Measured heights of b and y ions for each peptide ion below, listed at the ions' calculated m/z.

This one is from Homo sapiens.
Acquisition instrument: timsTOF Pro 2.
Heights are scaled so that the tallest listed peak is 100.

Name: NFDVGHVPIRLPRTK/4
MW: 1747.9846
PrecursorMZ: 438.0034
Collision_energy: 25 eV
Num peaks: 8
490.822 90 y8++
540.356 100 y9++
568.304 68 b10++
614.398 80 y5
637.396 76 y11++
673.372 87 b12++
686.930 44 y12++
744.444 49 y13++

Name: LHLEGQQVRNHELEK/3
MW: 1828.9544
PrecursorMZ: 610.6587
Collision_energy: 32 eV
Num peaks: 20
251.150 41 b2
276.155 28 y2
364.234 28 b3
389.239 29 y3
493.277 15 b4
550.298 20 b5
640.839 24 y10++
655.341 15 y5
669.350 30 y11++
678.357 22 b6
721.368 30 b12++
733.871 55 y12++
769.384 22 y6
777.910 27 b13++
790.413 100 y13++
842.432 29 b14++
858.942 7 y14++
925.485 18 y7
1024.553 2 y8
1337.692 7 y11

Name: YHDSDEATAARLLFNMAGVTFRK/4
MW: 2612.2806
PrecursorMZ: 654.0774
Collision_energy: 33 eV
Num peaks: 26
325.703 71 y5++
354.214 15 y6++
389.732 78 y7++
416.156 51 b3
450.282 32 y3
455.252 38 y8++
512.274 38 y9++
551.330 31 y4
585.808 66 y10++
609.263 62 b11++
618.215 33 b5
650.398 41 y5
665.805 45 b12++
707.420 85 y6
722.347 55 b13++
747.258 12 b6
778.457 87 y7
795.881 68 b14++
812.461 30 y14++
818.295 29 b7
852.902 100 b15++
909.497 43 y8
918.423 29 b16++
934.022 71 y17++
982.452 32 b18++
990.380 48 b9

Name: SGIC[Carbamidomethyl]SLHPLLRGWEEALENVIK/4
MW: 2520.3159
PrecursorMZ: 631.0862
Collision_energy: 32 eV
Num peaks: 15
473.308 45 y4
505.208 58 b5
602.351 76 y5
778.925 72 y13++
786.472 20 y7
868.433 100 b15++
883.994 95 y15++
903.951 30 b16++
952.523 95 y16++
1009.065 71 y17++
1025.015 48 b18++
1044.557 15 y9
1052.581 14 y18++
1131.570 52 b20++
1132.596 66 y19++